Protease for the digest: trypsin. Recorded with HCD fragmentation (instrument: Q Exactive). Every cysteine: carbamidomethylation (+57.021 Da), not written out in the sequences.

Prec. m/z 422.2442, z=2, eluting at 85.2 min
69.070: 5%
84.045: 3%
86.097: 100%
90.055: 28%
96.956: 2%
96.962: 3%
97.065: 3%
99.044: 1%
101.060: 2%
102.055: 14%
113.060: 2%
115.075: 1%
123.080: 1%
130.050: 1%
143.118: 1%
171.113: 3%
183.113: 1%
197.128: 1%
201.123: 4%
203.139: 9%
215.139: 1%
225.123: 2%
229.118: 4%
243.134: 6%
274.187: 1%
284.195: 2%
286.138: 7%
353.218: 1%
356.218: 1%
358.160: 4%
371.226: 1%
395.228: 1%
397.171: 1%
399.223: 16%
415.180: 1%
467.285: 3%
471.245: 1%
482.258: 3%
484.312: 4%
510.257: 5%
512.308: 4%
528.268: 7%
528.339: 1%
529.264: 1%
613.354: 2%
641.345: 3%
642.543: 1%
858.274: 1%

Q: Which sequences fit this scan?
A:
1. LGLDIEIA 98%

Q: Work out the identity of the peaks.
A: 90.055 = y1 | 203.139 = y2 | 171.113 = b2 | 284.195 = b3 | 399.223 = b4 | 512.308 = b5 | 641.345 = b6 | 143.118 = a2 | 371.226 = a4 | 484.312 = a5 | 613.354 = a6 | 201.123 = int LD-28 | 215.139 = int IE-28 | 225.123 = int IE-18 | 229.118 = int LD | 243.134 = int IE | 286.138 = int GLD | 356.218 = int IEI | 358.160 = int DIE | 471.245 = int LDIE | 84.045 = imm. E-18 | 86.097 = imm. L/I | 102.055 = imm. E

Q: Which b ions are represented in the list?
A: b2, b3, b4, b5 and b6.